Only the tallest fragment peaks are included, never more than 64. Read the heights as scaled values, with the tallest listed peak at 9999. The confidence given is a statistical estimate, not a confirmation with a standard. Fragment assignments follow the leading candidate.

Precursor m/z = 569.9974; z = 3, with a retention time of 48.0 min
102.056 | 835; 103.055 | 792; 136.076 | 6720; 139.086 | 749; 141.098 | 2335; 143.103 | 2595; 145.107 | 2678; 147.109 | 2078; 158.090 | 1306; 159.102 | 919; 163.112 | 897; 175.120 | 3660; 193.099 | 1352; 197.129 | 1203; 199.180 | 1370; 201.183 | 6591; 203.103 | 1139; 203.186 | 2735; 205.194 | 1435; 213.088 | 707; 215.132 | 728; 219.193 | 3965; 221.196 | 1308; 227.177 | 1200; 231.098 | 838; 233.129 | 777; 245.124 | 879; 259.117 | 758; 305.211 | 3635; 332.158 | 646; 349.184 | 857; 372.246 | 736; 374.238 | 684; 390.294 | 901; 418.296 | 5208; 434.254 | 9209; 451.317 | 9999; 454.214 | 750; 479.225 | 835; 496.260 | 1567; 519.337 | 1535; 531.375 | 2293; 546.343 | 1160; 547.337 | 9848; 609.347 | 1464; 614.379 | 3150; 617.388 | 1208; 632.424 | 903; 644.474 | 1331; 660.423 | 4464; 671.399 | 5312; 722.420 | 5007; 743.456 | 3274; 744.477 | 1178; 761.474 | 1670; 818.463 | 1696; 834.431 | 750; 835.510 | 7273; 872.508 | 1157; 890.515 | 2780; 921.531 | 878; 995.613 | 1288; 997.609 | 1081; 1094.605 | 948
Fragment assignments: y1 = 451.317, y2 = 614.379, y3 = 671.399, y4 = 818.463, b1 = 434.254, b2 = 547.337, b3 = 660.423, b4 = 761.474, b5 = 890.515, b7 = 1094.605, b4-18 = 743.456, b5-18 = 872.508, a2 = 519.337, a3 = 632.424, internal TE-28 = 203.103, internal TE-18 = 213.088, internal TE = 231.098, immonium E = 102.056, immonium Y = 136.076, intact tag = 305.211
Call: (itraq8)-ELLTEFGYK(itraq8) [99%]
Theoretical neutral mass: 1706.9704 Da; Bond coverage: 8 of 8; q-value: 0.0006; Protein match: Elongation factor Tu, mitochondrial (TUFM, P49411); Taxon: Homo sapiens

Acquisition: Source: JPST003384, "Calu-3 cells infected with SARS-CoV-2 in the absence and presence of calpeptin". The sample was taken from Homo sapiens. Sample details: strain: Calu-3; material: cells. The protease used was trypsin. Spectrometer: TripleTOF 5600.